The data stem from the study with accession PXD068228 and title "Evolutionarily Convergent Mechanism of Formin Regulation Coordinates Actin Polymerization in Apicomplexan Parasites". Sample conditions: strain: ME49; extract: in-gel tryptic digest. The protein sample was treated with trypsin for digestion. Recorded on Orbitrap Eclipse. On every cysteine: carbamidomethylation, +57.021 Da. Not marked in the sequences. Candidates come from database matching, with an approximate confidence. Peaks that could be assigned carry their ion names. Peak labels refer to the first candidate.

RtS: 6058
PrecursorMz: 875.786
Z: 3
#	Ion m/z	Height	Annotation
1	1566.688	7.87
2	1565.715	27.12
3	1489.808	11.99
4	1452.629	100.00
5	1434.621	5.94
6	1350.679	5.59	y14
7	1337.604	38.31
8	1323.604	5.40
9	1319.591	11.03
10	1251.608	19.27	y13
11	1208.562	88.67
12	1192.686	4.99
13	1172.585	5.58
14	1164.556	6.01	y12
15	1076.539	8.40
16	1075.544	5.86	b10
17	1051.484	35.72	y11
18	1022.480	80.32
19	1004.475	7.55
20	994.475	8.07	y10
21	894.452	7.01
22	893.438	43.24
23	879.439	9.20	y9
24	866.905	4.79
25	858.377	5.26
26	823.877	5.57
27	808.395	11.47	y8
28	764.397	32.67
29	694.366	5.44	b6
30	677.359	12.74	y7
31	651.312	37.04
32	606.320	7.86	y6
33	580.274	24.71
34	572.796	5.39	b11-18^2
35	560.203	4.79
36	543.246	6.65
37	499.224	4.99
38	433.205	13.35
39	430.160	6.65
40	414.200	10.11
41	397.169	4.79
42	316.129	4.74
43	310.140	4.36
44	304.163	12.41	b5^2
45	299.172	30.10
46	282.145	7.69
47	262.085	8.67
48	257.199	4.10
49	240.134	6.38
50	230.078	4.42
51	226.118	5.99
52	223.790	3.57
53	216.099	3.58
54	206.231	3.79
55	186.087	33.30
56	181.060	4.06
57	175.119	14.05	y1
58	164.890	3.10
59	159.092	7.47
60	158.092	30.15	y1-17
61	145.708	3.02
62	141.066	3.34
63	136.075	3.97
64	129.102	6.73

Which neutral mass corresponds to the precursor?
2624.336 Da, the result of (m/z minus 1.00728) times 3.

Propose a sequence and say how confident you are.
1) KPSFFSPQGVSLVSLGDAMASSAVSR	0.99
Probable co-eluting peptide: NALDEWEELAFEER [z=2] - b2 = 186.087 | b3 = 299.172 | b4 = 414.200 | y3 = 433.205 | y4 = 580.274 | y5 = 651.312 | y6 = 764.397 | y7 = 893.438 | y8 = 1022.480 | y9 = 1208.562 | y10 = 1337.604 | y11 = 1452.629 | y12 = 1565.715